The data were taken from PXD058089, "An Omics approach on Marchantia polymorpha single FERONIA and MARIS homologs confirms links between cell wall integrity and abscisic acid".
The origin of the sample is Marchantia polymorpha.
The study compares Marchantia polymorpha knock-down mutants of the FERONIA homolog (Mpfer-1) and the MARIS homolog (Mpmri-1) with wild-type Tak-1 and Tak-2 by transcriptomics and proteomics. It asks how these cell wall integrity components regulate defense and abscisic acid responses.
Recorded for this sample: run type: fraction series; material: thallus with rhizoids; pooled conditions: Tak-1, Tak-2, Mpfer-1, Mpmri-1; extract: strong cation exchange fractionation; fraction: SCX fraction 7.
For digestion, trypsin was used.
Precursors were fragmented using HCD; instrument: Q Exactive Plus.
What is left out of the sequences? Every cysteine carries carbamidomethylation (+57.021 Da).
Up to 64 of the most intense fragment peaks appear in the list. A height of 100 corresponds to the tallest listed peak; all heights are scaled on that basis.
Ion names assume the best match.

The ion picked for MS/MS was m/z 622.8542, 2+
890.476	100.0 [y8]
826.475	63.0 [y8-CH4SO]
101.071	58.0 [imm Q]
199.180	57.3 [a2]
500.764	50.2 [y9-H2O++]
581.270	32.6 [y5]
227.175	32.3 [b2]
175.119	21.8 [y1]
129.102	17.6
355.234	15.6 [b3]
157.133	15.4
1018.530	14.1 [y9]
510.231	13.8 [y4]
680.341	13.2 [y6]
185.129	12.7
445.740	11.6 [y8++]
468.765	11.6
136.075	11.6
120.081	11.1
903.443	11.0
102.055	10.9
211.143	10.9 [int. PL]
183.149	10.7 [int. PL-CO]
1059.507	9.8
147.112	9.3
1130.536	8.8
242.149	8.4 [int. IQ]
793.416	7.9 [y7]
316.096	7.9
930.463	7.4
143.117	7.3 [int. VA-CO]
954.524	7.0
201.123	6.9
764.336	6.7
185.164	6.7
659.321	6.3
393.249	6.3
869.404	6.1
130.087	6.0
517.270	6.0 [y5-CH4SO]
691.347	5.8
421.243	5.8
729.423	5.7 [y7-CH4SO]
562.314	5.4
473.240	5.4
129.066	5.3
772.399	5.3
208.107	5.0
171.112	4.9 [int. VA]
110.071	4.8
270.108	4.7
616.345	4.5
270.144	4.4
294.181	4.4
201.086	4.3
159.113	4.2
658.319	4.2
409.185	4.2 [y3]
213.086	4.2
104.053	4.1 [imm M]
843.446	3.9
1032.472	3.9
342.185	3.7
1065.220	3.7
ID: LIQPLVATM(ox)SR
Match probability: 0.99
Chemical formula: C54H97N15O16S; Calculated mass: 1243.6958 Da; Error: -1.6 ppm; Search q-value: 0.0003; Precursor neutral mass: 1243.694 Da; Order not fixed by the main ion series: M9-S10